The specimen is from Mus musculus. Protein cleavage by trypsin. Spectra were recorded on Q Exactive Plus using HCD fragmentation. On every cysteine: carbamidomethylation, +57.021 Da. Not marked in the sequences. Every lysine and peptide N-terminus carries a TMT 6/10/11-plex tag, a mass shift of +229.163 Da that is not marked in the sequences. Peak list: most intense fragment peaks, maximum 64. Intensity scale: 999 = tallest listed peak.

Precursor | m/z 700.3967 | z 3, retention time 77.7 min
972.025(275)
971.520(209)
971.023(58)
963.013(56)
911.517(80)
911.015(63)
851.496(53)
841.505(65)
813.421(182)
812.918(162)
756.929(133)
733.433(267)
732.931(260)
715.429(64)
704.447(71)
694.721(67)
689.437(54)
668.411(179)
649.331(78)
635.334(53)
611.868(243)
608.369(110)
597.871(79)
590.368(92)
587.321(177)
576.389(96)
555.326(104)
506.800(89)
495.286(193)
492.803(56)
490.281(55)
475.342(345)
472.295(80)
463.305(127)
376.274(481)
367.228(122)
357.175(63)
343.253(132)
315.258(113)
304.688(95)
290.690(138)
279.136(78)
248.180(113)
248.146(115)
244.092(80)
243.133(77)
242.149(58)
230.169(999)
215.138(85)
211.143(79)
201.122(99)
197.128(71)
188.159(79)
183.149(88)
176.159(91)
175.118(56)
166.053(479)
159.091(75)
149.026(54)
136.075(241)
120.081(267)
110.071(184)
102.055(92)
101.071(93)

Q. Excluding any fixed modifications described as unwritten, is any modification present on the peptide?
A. Affirmative: oxidation on M16.

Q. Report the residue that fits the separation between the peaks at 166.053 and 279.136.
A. It works out to 113.083, which fits leucine or isoleucine (L/I) (residue mass 113.084).

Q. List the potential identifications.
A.
- TLRDPSLPLLELQDIM[+15.9949]: very likely

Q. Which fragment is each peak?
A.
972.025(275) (unassigned)
971.520(209) (unassigned)
971.023(58) (unassigned)
963.013(56) (unassigned)
911.517(80) (b14^2 13C)
911.015(63) (b14^2)
851.496(53) (unassigned)
841.505(65) (unassigned)
813.421(182) (unassigned)
812.918(162) (unassigned)
756.929(133) (unassigned)
733.433(267) (b11^2 13C)
732.931(260) (b11^2)
715.429(64) (b4)
704.447(71) (unassigned)
694.721(67) (unassigned)
689.437(54) (unassigned)
668.411(179) (b10^2)
649.331(78) (unassigned)
635.334(53) (unassigned)
611.868(243) (b9^2)
608.369(110) (unassigned)
597.871(79) (unassigned)
590.368(92) (unassigned)
587.321(177) (unassigned)
576.389(96) (unassigned)
555.326(104) (b8^2)
506.800(89) (b7^2)
495.286(193) (unassigned)
492.803(56) (unassigned)
490.281(55) (unassigned)
475.342(345) (unassigned)
472.295(80) (unassigned)
463.305(127) (unassigned)
376.274(481) (unassigned)
367.228(122) (unassigned)
357.175(63) (unassigned)
343.253(132) (unassigned)
315.258(113) (unassigned)
304.688(95) (unassigned)
290.690(138) (unassigned)
279.136(78) (y2)
248.180(113) (unassigned)
248.146(115) (unassigned)
244.092(80) (unassigned)
243.133(77) (unassigned)
242.149(58) (unassigned)
230.169(999) (whole tag)
215.138(85) (y2-CH4SO)
211.143(79) (unassigned)
201.122(99) (unassigned)
197.128(71) (unassigned)
188.159(79) (unassigned)
183.149(88) (unassigned)
176.159(91) (unassigned)
175.118(56) (unassigned)
166.053(479) (y1)
159.091(75) (unassigned)
149.026(54) (unassigned)
136.075(241) (unassigned)
120.081(267) (unassigned)
110.071(184) (unassigned)
102.055(92) (imm E)
101.071(93) (imm Q)

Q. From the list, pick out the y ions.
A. y1 and y2.

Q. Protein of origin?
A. Acetyl-CoA carboxylase 1 (Acaca, Q5SWU9), residues 887 to 902.

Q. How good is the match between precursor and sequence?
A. The calculated m/z equals 700.3922; accordingly, the error equals +6.5 ppm.